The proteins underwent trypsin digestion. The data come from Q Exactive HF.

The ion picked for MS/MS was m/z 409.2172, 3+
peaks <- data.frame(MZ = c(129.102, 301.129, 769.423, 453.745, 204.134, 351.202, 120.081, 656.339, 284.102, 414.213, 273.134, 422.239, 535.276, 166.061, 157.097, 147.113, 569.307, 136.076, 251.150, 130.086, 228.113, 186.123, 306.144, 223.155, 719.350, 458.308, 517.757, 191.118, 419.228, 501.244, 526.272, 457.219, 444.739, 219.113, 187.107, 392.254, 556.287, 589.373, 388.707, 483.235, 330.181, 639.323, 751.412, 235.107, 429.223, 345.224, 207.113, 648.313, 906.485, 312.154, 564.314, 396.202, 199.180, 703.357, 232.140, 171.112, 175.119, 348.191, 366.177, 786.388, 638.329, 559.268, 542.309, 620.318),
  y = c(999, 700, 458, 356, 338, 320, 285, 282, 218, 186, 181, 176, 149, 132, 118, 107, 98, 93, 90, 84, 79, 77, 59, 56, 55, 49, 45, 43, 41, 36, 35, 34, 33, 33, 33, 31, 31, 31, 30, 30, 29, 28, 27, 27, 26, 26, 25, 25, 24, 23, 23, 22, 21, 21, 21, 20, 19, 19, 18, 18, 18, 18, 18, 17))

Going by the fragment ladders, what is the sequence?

The precursor appears at m/z 409.2172 with charge 3+; its neutral mass is 1224.630 Da.

The y-ion series, read from the C-terminus, with a start of 19.018 (water plus a proton):
y1 147.113: +128.095 = K
y2 204.134: +57.021 = G
y3 351.202: +147.068 = F
y4 422.239: +71.037 = A
y5 569.307: +147.068 = F
y6 656.339: +87.032 = S
y7 769.423: +113.084 = L/I
y8 906.485: +137.062 = H
Subtracting the last y ion from MH+: 319.15 = a gap (could be R + Y, in either order)

Here is the b series, read from the N-terminus and starting from a proton (1.007):
b? 157.097: +156.090 = a gap (could be R, or G + V, in either order)
b? 457.219: +300.122 = a gap (could be H + Y, or N + W, in either order)

Across the two ladders, b 157.097 to the complement of y 906.485: 163.06 = Y

Partial sequence: [156.090 Da]YHLSFAFGK. L is written for L/I.

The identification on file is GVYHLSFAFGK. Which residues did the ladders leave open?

156.090: GV, 156.090 by calculation
Its calculated mass is 1224.629 Da, and the precursor gives 1224.630.

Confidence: 99%
Peak labels:
120.081,Imm-F
129.102,a2
130.086,y1-NH3
136.076,Imm-Y
147.113,y1
157.097,b2
186.123,y2-H2O
187.107,y2-NH3
191.118,internal FA-CO
204.134,y2
207.113,internal SF-CO
219.113,internal FA
223.155,internal HL-CO
235.107,internal SF
251.150,internal HL
273.134,internal YH-CO
301.129,internal YH
306.144,internal SFA
330.181,internal LSF-H2O
348.191,internal LSF
351.202,y3
414.213,internal YHL
419.228,internal LSFA
422.239,y4
429.223,b8-H2O++
444.739,y8-H2O++
453.745,y8++
457.219,b4
501.244,internal YHLS
526.272,y9-H2O++
535.276,y9++
569.307,y5
638.329,y6-H2O
639.323,b6-H2O
656.339,y6
751.412,y7-H2O
769.423,y7
786.388,b7-H2O
906.485,y8